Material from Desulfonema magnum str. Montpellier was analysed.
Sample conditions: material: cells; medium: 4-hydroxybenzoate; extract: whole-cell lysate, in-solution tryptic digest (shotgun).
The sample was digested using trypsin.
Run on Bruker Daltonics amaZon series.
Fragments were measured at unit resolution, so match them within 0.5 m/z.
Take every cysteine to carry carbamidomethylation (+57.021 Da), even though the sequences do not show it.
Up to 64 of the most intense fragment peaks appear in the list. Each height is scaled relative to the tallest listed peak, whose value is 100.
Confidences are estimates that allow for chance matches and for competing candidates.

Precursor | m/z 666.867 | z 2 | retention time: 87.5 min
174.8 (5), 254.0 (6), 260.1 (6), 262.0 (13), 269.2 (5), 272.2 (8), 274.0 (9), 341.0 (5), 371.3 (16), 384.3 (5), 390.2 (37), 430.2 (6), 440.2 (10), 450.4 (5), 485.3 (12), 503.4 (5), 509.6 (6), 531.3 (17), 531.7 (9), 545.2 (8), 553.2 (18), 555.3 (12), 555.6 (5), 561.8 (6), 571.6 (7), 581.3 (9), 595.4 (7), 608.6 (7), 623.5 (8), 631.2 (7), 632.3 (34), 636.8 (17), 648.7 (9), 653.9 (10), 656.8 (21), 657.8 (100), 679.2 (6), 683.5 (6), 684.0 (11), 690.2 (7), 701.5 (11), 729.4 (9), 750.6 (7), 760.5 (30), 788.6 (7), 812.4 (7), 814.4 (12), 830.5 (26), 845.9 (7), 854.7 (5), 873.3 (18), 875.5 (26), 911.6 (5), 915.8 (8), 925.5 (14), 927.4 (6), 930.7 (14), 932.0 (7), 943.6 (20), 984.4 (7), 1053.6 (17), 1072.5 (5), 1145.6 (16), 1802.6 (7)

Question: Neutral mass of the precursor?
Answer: 1331.719 Da, i.e. (m/z − 1.00728) × 2.

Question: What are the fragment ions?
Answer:
262.0 → y(2)
390.2 → y(3)
503.4 → y(4)
632.3 → y(5)
760.5 → y(6)
873.3 → y(7)
930.7 → y(8)
531.3 → y(9)^2
581.3 → y(10)^2
272.2 → b(3)
701.5 → b(7)
830.5 → b(8)
943.6 → b(9)
485.3 → y(4)-18
555.3 → b(6)-18
683.5 → b(7)-18
812.4 → b(8)-18
925.5 → b(9)-18
1053.6 → b(10)-18
657.8 → precursor-18^2

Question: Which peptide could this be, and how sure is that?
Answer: ATVMGLQELQSR
Match probability: 0.99

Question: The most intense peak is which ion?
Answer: The peak at m/z 657.8 is the ion precursor-18^2, which here means the whole peptide after loss of water.